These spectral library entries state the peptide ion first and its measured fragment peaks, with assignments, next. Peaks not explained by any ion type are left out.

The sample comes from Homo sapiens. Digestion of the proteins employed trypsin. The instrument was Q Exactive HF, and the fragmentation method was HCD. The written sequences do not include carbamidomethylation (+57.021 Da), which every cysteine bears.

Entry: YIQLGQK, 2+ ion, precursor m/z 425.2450
129.102 20 y1-18
130.086 6 y1-17
136.076 100 Imm-Y
147.113 14 y1
249.160 46 a2
258.145 5 y2-17
277.154 5 b2
299.172 7 internal QLG
332.193 16 y3
427.230 4 internal QLGQ
445.277 14 y4
556.308 23 y5-17
573.336 17 y5
686.419 11 y6
Match confidence: 99%

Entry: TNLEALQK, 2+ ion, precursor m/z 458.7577
129.102 36 y1-18
130.086 20 y1-17
147.113 34 y1
157.133 10 internal AL-28
185.128 11 internal AL
188.103 15 a2
198.087 11 b2-18
199.071 17 b2-17
216.098 100 b2
242.150 16 internal LQ
243.134 15 internal LE
257.161 26 y2-18
258.145 46 y2-17
275.171 37 y2
313.187 10 internal ALQ
314.171 31 internal LEA
388.255 22 y3
570.324 14 y5-18
588.335 56 y5
701.419 57 y6
798.436 17 y7-17
815.462 12 y7
Match confidence: 99%

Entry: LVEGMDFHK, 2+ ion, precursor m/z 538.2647
120.081 20 Imm-F
129.102 32 y1-18
130.086 9 y1-17
147.113 12 y1
185.165 100 a2
213.160 27 b2
266.161 10 y2-18
284.171 16 y2
423.185 9 y7-18(2+)
431.241 12 y3
734.330 20 y6
845.360 15 y7-18
863.371 36 y7
962.441 9 y8
Match confidence: 99%

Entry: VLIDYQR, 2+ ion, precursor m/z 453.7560
136.076 66 Imm-Y
158.093 32 y1-17
175.119 68 y1
185.165 100 a2
213.160 37 b2
466.242 38 y3
581.270 55 y4
694.351 86 y5
807.437 29 y6
Match confidence: 99%